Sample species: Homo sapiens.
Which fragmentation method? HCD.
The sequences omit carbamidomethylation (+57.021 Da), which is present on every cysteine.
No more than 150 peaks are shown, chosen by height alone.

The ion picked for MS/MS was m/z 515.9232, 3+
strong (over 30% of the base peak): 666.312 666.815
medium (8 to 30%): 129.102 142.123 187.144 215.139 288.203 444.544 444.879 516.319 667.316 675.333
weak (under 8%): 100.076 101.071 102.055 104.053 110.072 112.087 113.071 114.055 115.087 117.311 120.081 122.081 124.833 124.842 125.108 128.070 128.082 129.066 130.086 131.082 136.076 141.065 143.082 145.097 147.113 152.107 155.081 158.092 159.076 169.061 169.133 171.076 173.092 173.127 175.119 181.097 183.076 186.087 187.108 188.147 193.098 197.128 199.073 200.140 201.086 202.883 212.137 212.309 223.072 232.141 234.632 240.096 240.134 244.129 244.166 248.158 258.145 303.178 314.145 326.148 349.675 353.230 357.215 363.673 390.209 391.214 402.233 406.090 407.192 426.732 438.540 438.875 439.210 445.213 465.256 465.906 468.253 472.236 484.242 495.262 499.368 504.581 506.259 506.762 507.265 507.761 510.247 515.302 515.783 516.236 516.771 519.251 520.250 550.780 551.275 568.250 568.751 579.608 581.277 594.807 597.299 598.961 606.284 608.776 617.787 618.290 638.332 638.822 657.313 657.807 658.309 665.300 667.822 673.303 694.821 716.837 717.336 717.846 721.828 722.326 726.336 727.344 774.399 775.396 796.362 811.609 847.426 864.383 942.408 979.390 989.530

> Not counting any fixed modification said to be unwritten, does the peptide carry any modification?
The answer is no.

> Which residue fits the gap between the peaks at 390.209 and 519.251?
A difference of 129.042 is observed; it matches glutamate (E), residue mass 129.043.

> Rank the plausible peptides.
LTPVRDEESESQR, 99%

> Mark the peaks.
m/z 666.312: y11²⁺
m/z 666.815: y11²⁺ isotope
m/z 444.544: y11³⁺
m/z 187.144: a2
m/z 667.316: y11²⁺ 2nd isotope
m/z 215.139: b2
m/z 444.879: y11³⁺ isotope
m/z 390.209: y3
m/z 175.119: y1
m/z 617.787: y10²⁺
m/z 606.284: y5
m/z 717.336: y12²⁺ isotope
m/z 716.837: y12²⁺
m/z 445.213: y11³⁺ 2nd isotope
m/z 657.313: y11-H2O²⁺
m/z 568.250: y9²⁺
m/z 102.055: imm. E
m/z 618.290: y10²⁺ isotope
m/z 158.092: y1-NH3
m/z 101.071: imm. Q
m/z 519.251: y4
m/z 188.147: a2 isotope
m/z 468.253: int. PVRD
m/z 979.390: y8
m/z 303.178: y2
m/z 597.299: int. PVRDE
m/z 391.214: y3 isotope
m/z 510.247: precursor-NH3³⁺
m/z 568.751: y9²⁺ isotope
m/z 112.087: imm. R-NH3
m/z 608.776: y10-H2O²⁺
m/z 667.822: y11²⁺ 3rd isotope
m/z 520.250: y4 isotope
m/z 353.230: int. PVR
m/z 197.128: b2-H2O